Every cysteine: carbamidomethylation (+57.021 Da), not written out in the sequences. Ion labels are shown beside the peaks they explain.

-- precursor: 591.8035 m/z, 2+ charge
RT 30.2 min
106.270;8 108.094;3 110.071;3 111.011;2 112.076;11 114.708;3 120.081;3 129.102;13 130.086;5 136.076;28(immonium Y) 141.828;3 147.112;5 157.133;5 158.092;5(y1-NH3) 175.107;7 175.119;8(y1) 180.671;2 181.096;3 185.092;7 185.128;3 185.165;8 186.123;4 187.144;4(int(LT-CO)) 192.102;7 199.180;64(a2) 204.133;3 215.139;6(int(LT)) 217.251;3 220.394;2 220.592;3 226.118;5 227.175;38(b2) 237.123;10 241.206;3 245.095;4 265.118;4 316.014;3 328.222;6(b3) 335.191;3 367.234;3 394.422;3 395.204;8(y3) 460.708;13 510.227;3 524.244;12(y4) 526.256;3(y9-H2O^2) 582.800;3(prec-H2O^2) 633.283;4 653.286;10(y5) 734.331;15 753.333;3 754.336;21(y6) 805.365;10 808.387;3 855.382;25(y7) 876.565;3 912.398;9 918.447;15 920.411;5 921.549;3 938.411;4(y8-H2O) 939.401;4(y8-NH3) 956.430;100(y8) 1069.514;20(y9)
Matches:
1) ILTTTEEGYR: 99%
Modifications: none
Molecular formula: C51H83N13O19
Theoretical neutral mass: 1181.5928 Da
Error: -0.3 ppm
Cleavages seen: 8 of 9
Peptide ends: one end was not made by the enzyme

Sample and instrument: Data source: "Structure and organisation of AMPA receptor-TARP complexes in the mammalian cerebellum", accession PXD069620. The biological source of the sample is Sus scrofa domesticus. Conditions of this sample: material: cerebellar synaptosome AMPA receptor complexes; treatment: GluA4 nanobody (Nb74) pull-down. The peptides result from digestion with trypsin. MS instrument: Q Exactive Plus | fragmentation: HCD.